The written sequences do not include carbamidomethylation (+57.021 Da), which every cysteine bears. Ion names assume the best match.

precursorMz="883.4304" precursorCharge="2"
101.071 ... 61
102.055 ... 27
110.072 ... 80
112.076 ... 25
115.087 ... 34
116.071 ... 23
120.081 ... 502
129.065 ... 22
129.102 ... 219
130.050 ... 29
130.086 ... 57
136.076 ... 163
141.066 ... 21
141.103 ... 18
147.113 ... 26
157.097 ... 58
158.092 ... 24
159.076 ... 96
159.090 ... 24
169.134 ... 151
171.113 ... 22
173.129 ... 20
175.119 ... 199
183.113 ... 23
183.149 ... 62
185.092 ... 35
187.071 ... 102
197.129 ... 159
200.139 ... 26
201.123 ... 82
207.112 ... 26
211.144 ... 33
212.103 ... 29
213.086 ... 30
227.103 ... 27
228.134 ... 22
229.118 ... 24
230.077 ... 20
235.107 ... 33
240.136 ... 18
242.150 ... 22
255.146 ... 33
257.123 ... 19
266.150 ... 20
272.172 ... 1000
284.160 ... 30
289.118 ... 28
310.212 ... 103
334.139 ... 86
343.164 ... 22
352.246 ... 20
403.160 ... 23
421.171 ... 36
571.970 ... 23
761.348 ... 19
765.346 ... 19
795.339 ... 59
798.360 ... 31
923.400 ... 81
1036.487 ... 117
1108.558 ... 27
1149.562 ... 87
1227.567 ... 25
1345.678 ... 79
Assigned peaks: imm. Q at 101.071, imm. F at 120.081, internal-SP-CO at 157.097, y1-NH3 at 158.092, a2 at 159.076, internal-PV-CO at 169.134, y1 at 175.119, internal-SP at 185.092, b2 at 187.071, internal-PV at 197.129, internal-FS-CO at 207.112, internal-DP at 213.086, internal-FS at 235.107, internal-LQ at 242.150, y2-NH3 at 255.146, internal-SPV-H2O at 266.150, y2 at 272.172, internal-SPV at 284.160, internal-PVL at 310.212, b3 at 334.139, b4-H2O at 403.160, b4 at 421.171, y6 at 795.339, y7 at 923.400, y8 at 1036.487, y9 at 1149.562, y11 at 1345.678
Likeliest peptide: DAFSPVLLQFCTDPR
Match probability: 0.99
Alternative assignments: none
PTMs: only the fixed ones
Formula: C79H120N20O24S
Calculated monoisotopic mass: 1764.8505 Da
Mass error: -2.4 ppm
Bonds covered: 9 of 14
Observed mass: 1764.846 Da

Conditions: The analysed material came from Homo sapiens. Conditions of this sample: material: peripheral blood mononuclear cells; treatment: inflammatory stimulation plus dexamethasone; extract: nuclear proteins; method: Q Exactive LC-MS/MS. Digestion protease: trypsin. Tandem mass spectra were obtained by HCD.